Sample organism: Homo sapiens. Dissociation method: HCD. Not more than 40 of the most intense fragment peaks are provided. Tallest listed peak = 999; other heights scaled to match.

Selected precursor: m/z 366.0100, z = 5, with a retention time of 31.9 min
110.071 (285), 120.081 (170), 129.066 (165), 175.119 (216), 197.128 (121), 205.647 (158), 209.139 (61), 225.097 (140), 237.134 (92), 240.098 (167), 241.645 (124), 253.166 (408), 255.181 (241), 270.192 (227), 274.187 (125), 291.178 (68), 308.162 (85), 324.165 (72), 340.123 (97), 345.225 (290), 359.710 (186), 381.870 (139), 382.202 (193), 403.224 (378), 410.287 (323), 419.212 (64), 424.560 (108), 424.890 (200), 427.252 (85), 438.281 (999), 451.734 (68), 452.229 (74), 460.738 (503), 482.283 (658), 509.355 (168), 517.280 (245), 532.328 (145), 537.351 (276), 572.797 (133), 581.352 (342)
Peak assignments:
175.119 → y1
274.187 → y2
345.225 → y3
482.283 → y4
241.645 → y4²⁺
581.352 → y5
291.178 → y5²⁺
359.710 → y6²⁺
403.224 → y7²⁺
460.738 → y8²⁺
517.280 → y9²⁺
270.192 → b2
438.281 → b4
537.351 → b5
451.734 → y8-H2O²⁺
452.229 → y8-NH3²⁺
572.797 → y10-NH3²⁺
253.166 → b2-NH3
410.287 → a4
509.355 → a5
209.139 → internal-HV-CO
225.097 → internal-SH
237.134 → internal-HV
324.165 → internal-SHV
340.123 → internal-DSH
110.071 → Imm-H
Match: LRPAVQQLDSHVHAVR
P(correct): 0.99
Lower-ranked matches: none in contention
PTMs: none; Share of listed intensity explained: 76%; Organism: Homo sapiens; Measured neutral mass: 1825.014 Da